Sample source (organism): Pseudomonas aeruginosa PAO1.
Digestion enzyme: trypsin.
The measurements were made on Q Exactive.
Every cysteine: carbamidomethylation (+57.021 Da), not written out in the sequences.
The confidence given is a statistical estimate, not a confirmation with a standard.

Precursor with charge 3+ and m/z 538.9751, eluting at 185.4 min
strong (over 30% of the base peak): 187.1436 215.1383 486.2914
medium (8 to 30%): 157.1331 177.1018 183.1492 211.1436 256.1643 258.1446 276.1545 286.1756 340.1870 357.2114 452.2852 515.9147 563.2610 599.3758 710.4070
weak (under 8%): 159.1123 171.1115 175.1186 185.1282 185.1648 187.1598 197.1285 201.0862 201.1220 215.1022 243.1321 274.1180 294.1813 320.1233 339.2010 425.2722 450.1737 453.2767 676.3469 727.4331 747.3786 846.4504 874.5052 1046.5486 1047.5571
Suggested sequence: TIAALVDGFQLPIEK
Match confidence: 99%
PTMs: none
Theoretical neutral mass: 1613.9029 Da
Mass error: +0.4 ppm
Backbone bonds with an ion: 9 of 14
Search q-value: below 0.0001
Protein: Proline--tRNA ligase (proS, Q9I502)
Taxon: Pseudomonas aeruginosa
Peaks accounted for: int(IA-28) (157.1331), int(LP-28) (183.1492), int(IA) (185.1282), a(2) (187.1436), b(2)-18 (197.1285), int(LP) (211.1436), int(VD) (215.1022), b(2) (215.1383), int(IE) (243.1321), int(IAA) (256.1643), y(2)-18 (258.1446), y(2) (276.1545), b(3) (286.1756), int(DGF) (320.1233), b(4)-18 (339.2010), int(PIE) (340.1870), b(4) (357.2114), b(5)-18 (452.2852), y(4) (486.2914), y(5) (599.3758), y(6)-17 (710.4070), y(6) (727.4331), y(7) (874.5052), y(9) (1046.5486), y(9) 13C (1047.5571)